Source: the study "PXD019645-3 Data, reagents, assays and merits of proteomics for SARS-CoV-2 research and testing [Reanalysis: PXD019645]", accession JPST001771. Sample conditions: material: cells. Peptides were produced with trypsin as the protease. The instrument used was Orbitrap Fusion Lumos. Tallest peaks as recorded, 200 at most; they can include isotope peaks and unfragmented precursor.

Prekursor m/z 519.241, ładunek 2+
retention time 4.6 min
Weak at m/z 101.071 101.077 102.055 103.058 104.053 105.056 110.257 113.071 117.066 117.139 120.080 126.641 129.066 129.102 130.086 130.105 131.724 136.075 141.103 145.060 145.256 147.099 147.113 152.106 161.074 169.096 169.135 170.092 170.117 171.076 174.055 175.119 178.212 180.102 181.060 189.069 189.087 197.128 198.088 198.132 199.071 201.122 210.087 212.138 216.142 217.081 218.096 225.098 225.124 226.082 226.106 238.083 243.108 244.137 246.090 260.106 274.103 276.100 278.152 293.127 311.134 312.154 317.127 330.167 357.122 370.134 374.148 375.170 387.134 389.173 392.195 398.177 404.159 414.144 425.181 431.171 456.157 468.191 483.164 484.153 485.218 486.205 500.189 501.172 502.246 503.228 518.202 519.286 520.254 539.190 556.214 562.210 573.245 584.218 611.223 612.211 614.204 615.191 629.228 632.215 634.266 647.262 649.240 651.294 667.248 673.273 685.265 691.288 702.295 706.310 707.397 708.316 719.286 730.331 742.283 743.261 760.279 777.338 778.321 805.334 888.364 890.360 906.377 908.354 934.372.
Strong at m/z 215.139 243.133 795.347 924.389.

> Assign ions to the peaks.
101.071 [immonium Q] | 102.055 [immonium E] | 103.058 [immonium E iso1] | 104.053 [immonium M] | 105.056 [immonium M iso1] | 129.102 [y1-18] | 130.086 [y1-17] | 130.105 [y1-18 iso1] | 147.113 [y1] | 215.139 [a2] | 216.142 [a2 iso1] | 225.124 [b2-18] | 243.108 [int(NQ)] | 243.133 [b2] | 244.137 [b2 iso1] | 276.100 [int(QM(+15.99))] | 278.152 [y2] | 398.177 [y6(2+)] | 404.159 [int(QQM(+15.99))] | 518.202 [int(NQQM(+15.99))] | 778.321 [y6-17] | 795.347 [y6] | 906.377 [y7-18] | 924.389 [y7]

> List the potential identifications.
LENQQM(+15.99)MK
Confidence in the match: 0.90

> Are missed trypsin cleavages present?
No site was missed.

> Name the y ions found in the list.
y1, y2, y6 and y7.